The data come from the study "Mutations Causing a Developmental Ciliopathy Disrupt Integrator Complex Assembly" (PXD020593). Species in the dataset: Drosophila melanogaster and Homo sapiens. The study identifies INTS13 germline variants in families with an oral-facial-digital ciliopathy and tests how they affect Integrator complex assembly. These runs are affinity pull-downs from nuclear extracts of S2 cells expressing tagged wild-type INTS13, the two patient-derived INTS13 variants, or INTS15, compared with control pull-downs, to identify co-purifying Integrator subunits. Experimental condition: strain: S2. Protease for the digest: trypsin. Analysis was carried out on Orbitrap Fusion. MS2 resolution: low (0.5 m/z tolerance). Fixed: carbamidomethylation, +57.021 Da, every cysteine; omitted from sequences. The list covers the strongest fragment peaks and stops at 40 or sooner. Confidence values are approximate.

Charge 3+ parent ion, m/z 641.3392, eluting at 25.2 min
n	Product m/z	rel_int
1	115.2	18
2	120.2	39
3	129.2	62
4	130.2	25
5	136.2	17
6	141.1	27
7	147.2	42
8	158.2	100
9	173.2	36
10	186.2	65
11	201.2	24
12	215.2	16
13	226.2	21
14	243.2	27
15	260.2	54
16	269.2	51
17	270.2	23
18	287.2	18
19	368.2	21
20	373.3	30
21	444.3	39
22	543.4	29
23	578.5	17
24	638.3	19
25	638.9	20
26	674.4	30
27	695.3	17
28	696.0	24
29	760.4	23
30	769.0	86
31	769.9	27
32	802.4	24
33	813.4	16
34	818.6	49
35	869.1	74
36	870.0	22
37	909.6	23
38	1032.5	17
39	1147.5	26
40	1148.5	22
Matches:
* NATVFNKDTEQMVAILK [very high, 99%]
Elemental formula: C84H140N22O27S
Theoretical neutral mass: 1920.9979 Da
Precursor mass error: -1.1 ppm
Intensity explained: 67%
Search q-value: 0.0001
Assigned peaks:
120.2: immonium F
147.2: y1
158.2: a2
186.2: b2
243.2: y2-NH3
260.2: y2
269.2: b3-H2O
287.2: b3
368.2: b4-H2O
373.3: y3
444.3: y4
543.4: y5
638.3: y11^2+
674.4: y6
695.3: y12^2+
769.0: y13^2+
802.4: y7
818.6: y14^2+
869.1: y15^2+
1032.5: y9
1147.5: y10
1148.5: y10 isotope